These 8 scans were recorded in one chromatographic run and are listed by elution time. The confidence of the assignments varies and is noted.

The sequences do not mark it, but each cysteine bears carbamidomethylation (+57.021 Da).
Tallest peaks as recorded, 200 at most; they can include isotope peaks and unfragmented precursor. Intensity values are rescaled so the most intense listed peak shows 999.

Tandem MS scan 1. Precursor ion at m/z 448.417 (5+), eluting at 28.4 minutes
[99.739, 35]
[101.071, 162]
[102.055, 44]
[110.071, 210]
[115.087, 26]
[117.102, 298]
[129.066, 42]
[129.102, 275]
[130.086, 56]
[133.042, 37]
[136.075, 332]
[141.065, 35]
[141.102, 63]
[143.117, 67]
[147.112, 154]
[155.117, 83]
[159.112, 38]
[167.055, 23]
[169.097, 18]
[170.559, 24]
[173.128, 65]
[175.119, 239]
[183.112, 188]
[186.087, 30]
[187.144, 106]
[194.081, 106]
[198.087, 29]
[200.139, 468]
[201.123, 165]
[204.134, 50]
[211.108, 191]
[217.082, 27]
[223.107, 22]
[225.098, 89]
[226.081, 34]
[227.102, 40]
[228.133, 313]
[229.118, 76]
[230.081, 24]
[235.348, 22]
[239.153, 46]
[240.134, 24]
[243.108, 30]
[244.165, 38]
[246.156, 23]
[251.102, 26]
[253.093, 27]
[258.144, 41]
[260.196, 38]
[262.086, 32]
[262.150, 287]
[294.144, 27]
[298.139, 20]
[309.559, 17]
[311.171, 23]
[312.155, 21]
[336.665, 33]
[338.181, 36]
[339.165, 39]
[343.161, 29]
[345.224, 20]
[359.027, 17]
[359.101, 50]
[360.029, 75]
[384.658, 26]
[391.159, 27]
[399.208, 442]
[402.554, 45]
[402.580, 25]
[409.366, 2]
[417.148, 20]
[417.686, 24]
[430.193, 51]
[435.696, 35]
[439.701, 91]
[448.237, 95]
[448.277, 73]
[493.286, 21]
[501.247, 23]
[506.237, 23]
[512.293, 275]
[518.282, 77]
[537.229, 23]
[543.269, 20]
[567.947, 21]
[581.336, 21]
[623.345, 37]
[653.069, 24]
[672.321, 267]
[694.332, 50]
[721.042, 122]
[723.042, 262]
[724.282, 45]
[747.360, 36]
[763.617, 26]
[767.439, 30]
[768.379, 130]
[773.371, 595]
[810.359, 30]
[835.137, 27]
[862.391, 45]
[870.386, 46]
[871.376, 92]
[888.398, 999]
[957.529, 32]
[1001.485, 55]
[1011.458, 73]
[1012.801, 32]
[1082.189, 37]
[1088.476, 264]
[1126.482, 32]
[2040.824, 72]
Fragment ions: 102.055 E immonium | 110.071 H immonium | 175.119 y1 | 186.087 b3 | 246.156 y2 | 338.181 b5-H2O | 747.360 y6 | 862.391 y7 | 1088.476 y9
Matches:
#1 GGAAVDLSVDHKPEDEDEKAR, probable, 90%
Monoisotopic mass: 2237.0560 Da
Intensity explained: 9%
Order not fixed by the main ion series: G1-A3, A4-K12, P13-E14, E16-K19
Probably co-isolated: VQNLDTCLHSR [z=3] - 228.133 b2 | 262.150 y2 | 399.208 y3 | 512.293 y4 | 672.321 y5 | 773.371 y6 | 888.398 y7 | 1001.485 y8

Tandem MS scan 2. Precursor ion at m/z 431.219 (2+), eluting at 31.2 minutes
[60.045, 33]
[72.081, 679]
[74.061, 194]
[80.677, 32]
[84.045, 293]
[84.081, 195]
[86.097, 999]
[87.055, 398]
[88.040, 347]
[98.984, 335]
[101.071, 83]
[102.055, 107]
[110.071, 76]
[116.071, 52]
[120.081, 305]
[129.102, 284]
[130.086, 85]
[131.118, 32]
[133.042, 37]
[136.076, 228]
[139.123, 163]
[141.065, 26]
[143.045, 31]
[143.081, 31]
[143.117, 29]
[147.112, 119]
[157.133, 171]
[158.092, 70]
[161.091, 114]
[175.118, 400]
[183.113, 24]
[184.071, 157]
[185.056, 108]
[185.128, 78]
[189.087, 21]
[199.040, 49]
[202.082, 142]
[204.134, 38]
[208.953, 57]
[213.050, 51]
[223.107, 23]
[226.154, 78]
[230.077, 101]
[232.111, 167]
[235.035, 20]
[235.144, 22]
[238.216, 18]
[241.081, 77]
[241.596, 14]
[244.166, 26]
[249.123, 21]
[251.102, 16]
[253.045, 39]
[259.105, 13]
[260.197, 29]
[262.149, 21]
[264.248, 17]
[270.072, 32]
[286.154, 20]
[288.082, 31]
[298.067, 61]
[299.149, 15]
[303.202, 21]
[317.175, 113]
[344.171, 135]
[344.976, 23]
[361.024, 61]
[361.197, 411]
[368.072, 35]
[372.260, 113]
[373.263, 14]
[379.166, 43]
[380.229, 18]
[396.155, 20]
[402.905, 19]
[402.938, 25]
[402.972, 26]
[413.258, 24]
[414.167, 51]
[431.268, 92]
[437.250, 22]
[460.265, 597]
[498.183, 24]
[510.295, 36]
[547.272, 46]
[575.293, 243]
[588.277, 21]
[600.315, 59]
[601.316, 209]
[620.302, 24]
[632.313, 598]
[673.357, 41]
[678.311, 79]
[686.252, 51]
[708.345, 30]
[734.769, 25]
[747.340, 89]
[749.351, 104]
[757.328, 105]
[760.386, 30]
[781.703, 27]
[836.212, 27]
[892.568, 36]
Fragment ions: 60.045 S immonium | 74.061 a1 | 84.081 K-NH3 immonium | 86.097 L/I immonium | 129.102 y1-H2O | 130.086 y1-NH3 | 136.076 Y immonium | 147.112 y1 | 161.091 a2 | 189.087 b2 | 260.197 y2 | 510.295 y4 | 673.357 y5 | 760.386 y6
Matches:
#1 TSYSYLK, confident, 98%
Monoisotopic mass: 860.4280 Da
Intensity explained: 21%
Order not fixed by the main ion series: S4-Y5
Probably co-isolated: NDGDVWR [z=2] - 175.118 y1 | 230.077 b2 | 361.197 y2 | 460.265 y3 | 575.293 y4 | 632.313 y5 | 747.340 y6

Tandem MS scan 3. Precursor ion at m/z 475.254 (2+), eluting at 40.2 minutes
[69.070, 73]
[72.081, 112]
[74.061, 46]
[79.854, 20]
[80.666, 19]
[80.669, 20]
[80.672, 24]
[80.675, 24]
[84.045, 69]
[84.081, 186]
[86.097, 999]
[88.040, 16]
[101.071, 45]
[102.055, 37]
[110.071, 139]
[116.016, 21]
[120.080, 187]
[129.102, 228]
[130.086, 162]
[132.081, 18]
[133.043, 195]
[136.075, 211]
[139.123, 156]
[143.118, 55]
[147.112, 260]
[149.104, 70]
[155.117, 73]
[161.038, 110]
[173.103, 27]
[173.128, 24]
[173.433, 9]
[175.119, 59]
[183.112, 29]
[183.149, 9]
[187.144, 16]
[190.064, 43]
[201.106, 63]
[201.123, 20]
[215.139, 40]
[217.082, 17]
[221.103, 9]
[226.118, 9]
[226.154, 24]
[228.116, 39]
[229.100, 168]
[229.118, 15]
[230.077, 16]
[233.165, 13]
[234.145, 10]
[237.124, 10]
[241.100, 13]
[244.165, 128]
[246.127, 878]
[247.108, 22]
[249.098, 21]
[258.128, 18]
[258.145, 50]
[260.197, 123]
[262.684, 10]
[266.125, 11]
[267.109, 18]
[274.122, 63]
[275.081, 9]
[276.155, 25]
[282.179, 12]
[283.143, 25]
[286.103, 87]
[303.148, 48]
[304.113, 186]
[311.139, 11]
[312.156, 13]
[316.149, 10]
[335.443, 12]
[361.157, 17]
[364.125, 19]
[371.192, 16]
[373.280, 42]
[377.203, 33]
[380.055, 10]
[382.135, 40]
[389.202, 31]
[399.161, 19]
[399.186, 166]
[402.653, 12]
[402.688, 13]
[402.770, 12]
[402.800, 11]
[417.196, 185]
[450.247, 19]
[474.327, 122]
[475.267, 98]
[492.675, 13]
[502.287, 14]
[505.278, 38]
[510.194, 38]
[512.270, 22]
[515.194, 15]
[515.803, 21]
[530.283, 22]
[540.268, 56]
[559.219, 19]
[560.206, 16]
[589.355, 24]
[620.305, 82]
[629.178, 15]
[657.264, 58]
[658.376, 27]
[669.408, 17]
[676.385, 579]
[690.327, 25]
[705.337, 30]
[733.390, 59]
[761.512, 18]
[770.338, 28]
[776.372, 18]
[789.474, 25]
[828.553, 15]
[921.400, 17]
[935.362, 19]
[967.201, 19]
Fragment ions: 74.061 T immonium | 84.081 K-NH3 immonium | 86.097 L/I immonium | 88.040 D immonium | 129.102 y1-H2O | 130.086 y1-NH3 | 133.043 a1 | 147.112 y1 | 173.128 int IS-CO | 183.112 int IS-H2O | 187.144 int TL-CO | 201.123 int IS | 215.139 int TL | 217.082 int DT | 246.127 a2 | 260.197 y2 | 274.122 b2 | 286.103 int SDT-H2O | 304.113 int SDT | 316.149 int ISD | 361.157 b3 | 373.280 y3 | 417.196 int ISDT | 559.219 b5-H2O | 589.355 y5 | 658.376 y6-H2O | 676.385 y6 | 789.474 y7
Matches:
#1 CISDTLIK, probable, 95%
Monoisotopic mass: 948.4950 Da
Intensity explained: 55%
Order not fixed by the main ion series: D4-T5

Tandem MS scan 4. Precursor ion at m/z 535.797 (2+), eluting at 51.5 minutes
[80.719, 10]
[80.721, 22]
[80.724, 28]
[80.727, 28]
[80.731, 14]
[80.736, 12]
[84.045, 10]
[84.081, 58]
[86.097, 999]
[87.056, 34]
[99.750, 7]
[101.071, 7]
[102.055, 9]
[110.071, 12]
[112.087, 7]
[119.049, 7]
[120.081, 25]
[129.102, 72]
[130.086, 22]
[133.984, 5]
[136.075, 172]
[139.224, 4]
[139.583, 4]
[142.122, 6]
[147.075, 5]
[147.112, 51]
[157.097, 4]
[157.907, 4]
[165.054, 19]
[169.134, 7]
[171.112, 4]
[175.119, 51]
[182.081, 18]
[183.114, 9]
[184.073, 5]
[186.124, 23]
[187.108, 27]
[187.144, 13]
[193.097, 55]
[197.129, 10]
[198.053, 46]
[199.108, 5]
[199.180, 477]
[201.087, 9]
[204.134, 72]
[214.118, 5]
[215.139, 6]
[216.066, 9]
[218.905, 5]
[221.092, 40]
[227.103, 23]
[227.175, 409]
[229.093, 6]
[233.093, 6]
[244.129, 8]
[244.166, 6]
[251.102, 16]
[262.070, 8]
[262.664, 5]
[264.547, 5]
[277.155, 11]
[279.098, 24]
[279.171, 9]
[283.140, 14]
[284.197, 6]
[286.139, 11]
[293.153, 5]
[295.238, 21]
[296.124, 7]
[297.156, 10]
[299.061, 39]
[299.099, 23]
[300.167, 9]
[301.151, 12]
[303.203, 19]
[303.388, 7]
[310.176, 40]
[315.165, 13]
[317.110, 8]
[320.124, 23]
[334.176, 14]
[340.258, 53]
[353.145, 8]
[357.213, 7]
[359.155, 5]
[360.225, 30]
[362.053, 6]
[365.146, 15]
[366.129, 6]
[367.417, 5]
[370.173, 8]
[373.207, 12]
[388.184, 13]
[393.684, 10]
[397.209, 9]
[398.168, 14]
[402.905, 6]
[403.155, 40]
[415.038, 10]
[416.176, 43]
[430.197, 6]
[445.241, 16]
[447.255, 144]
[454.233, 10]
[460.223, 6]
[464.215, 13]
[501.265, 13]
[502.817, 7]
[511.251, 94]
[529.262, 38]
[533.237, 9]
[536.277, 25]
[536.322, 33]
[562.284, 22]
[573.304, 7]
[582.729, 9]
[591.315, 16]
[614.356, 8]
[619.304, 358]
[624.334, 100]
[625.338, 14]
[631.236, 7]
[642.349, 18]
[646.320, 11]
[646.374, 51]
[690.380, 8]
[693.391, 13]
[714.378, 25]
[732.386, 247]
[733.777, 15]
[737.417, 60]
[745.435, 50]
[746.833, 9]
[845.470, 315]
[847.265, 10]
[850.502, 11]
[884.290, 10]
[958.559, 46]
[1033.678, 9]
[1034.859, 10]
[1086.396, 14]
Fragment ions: 84.081 K-NH3 immonium | 86.097 L/I immonium | 129.102 y1-H2O | 130.086 y1-NH3 | 136.075 Y immonium | 147.112 y1 | 193.097 a2 | 221.092 b2 | 284.197 int LLG | 310.176 y2 | 315.165 int LGGS | 334.176 b3 | 340.258 int ILL | 365.146 int GGSY | 397.209 y3 | 447.255 b4 | 454.233 y4 | 511.251 y5 | 624.334 y6 | 625.338 y6 iso1 | 737.417 y7 | 850.502 y8
Matches:
#1 GYILLGGSYK, confident, 99%
Monoisotopic mass: 1069.5808 Da
Intensity explained: 37%
Order not fixed by the main ion series: G1-Y2

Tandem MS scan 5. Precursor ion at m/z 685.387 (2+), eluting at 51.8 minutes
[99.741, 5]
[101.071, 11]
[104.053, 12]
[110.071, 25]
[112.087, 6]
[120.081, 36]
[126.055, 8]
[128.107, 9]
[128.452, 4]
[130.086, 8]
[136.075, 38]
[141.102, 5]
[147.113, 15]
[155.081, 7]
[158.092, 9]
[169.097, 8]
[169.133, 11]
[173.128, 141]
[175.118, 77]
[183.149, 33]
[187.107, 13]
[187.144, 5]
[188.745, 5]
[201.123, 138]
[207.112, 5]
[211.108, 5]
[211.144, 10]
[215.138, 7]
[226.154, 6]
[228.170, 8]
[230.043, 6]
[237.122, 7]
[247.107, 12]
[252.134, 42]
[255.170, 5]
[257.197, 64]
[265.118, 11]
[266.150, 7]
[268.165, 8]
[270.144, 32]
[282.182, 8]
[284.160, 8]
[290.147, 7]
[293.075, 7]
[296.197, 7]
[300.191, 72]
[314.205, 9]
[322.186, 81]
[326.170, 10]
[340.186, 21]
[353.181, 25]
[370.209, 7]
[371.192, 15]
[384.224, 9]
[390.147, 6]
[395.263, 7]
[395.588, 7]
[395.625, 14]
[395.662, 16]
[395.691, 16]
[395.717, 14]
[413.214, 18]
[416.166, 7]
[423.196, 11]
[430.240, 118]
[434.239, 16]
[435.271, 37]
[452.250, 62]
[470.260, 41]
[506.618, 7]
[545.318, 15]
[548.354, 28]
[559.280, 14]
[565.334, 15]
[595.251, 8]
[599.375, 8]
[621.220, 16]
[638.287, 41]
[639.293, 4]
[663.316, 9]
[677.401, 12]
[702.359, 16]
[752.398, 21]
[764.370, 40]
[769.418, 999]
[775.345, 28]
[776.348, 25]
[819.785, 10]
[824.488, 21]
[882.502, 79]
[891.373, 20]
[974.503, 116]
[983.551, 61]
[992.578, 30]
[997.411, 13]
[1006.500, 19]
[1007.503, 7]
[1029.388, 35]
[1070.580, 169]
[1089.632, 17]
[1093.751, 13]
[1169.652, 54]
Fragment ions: 112.087 R-NH3 immonium | 141.102 int PA-CO | 158.092 y1-NH3 | 169.097 int PA | 173.128 a2 | 175.118 y1 | 183.149 int IP-CO | 187.107 int VS | 187.144 int TI-CO | 201.123 b2 | 211.144 int IP | 215.138 int TI | 282.182 b3-H2O | 300.191 b3 | 340.186 int PIE | 413.214 y4-NH3 | 430.240 y4 | 470.260 b5-H2O | 559.280 y5 | 752.398 y7-NH3 | 769.418 y7 | 882.502 y8 | 983.551 y9 | 1070.580 y10 | 1169.652 y11
Matches:
#1 SIVSTIPIEPASR, confident, 99%
Monoisotopic mass: 1368.7613 Da
Intensity explained: 60%
Order not fixed by the main ion series: S1-I2, P7-I8, P10-S12

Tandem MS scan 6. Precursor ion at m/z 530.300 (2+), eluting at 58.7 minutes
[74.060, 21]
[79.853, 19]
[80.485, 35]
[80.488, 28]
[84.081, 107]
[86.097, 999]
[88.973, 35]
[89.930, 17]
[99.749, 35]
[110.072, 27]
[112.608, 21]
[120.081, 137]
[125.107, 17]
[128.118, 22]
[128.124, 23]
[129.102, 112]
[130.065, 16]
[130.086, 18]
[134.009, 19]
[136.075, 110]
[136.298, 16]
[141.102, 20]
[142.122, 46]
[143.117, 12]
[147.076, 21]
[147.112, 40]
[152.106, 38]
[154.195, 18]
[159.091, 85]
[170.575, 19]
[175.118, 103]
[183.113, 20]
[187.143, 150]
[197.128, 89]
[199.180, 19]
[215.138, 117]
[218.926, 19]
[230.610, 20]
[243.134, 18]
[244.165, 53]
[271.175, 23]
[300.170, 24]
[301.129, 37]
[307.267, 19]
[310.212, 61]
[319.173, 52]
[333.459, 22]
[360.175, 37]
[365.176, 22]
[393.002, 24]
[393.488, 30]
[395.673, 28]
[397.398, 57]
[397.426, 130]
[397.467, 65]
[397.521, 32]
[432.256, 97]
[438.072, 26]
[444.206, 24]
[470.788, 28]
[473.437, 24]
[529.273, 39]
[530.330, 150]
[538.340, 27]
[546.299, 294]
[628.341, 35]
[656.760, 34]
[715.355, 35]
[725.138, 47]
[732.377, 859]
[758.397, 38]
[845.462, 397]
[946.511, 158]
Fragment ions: 74.060 T immonium | 86.097 L/I immonium | 159.091 W immonium | 175.118 y1 | 187.143 a2 | 197.128 b2-H2O | 215.138 b2 | 300.170 int IW | 301.129 int WN | 310.212 b3-H2O | 319.173 y3 | 432.256 y4 | 546.299 y5 | 628.341 b5 | 715.355 y6-NH3 | 732.377 y6 | 845.462 y7 | 946.511 y8
Matches:
#1 LTIWNLGSR, confident, 99%
Monoisotopic mass: 1058.5873 Da
Intensity explained: 63%
Order not fixed by the main ion series: G7-S8

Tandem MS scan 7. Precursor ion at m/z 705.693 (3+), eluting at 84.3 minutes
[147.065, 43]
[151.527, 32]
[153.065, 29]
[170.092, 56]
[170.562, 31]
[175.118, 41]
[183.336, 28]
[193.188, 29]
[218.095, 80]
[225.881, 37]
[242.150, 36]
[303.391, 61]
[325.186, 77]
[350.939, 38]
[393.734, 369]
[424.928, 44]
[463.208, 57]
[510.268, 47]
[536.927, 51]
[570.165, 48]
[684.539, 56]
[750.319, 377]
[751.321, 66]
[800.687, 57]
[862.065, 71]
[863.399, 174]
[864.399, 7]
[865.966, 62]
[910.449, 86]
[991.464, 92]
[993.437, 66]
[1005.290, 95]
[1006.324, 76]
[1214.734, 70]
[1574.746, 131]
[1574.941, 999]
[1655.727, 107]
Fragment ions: 175.118 y1 | 218.095 a2 | 325.186 int PQV | 463.208 y3 | 750.319 y6 | 751.321 y6 iso1 | 863.399 y7 | 864.399 y7 iso1 | 991.464 y8
Matches:
#1 NMPQVLNTLLQLGTECQR, probable, 90%
Monoisotopic mass: 2114.0612 Da
Intensity explained: 25%
Order not fixed by the main ion series: N1-L10, G13-E15, C16-Q17

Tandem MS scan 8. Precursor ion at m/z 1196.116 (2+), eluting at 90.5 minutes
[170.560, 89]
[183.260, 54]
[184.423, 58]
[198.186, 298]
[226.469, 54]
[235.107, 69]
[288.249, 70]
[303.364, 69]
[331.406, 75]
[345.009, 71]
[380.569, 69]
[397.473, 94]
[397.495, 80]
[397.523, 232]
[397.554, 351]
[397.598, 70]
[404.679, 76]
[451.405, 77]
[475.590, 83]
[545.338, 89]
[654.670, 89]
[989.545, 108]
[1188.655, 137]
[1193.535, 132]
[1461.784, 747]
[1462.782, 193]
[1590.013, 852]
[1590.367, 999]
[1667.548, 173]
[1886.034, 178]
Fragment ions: 235.107 a2 | 545.338 y5 | 1188.655 y12 | 1461.784 y15 | 1462.782 y15 iso1 | 1886.034 y19
Matches:
#1 DFDQPLTISSVSLGSLADISGLR, possible, 60%
#2 other, possible, 40%

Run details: Sample from Schistosoma mansoni. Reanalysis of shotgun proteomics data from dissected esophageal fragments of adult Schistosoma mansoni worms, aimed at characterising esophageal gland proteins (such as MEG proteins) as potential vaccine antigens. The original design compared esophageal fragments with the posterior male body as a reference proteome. Experimental condition: material: esophageal fragment of adult worm; time: adult, 45 days after mouse infection. Protease for the digest: trypsin. The instrument used was Q Exactive HF.